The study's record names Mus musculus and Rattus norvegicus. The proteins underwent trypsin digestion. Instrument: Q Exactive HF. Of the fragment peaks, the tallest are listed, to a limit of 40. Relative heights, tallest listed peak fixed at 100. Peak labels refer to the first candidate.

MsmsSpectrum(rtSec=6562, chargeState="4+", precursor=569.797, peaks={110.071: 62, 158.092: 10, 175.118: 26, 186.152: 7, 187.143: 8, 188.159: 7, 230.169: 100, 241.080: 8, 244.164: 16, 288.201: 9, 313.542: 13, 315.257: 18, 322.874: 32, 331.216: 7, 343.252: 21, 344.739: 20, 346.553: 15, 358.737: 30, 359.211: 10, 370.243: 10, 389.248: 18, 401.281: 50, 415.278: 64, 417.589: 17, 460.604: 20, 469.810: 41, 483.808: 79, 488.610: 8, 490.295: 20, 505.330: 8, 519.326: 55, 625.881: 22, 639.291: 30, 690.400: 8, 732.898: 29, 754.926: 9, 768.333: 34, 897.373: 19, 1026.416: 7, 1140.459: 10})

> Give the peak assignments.
- y(1), 175.118
- y(2), 288.201
- y(3), 389.248
- y(4), 490.295
- y(5), 639.291
- y(6), 768.333
- y(7), 897.373
- y(8), 1026.416
- y(9), 1140.459
- b(1), 359.211
- b(2) 2+, 358.737
- b(3) 2+, 415.278
- b(4) 2+, 483.808
- b(4) 3+, 322.874
- b(5) 2+, 519.326
- b(5) 3+, 346.553
- b(7) 2+, 625.881
- b(7) 3+, 417.589
- b(8) 2+, 690.400
- b(8) 3+, 460.604
- b(9) 2+, 754.926
- y(1)-NH3, 158.092
- a(1), 331.216
- imm(H), 110.071
- whole tag, 230.169

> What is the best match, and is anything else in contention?
1. [TMT6plex]-EK[TMT6plex]LHAVNEEEC[Methylthio]TTLR	0.99

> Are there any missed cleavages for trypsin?
The sequence shows 1: after K2.

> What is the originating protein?
Enoyl-CoA delta isomerase 2 (Eci2, Q5XIC0, Rattus norvegicus), residues 355 to 369; it is shared, with other genes numbering 1.

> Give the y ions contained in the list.
y1, y2, y3, y4, y5, y6, y7, y8 and y9.

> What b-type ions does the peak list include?
b1, b2, b3, b4, b5, b7, b8 and b9.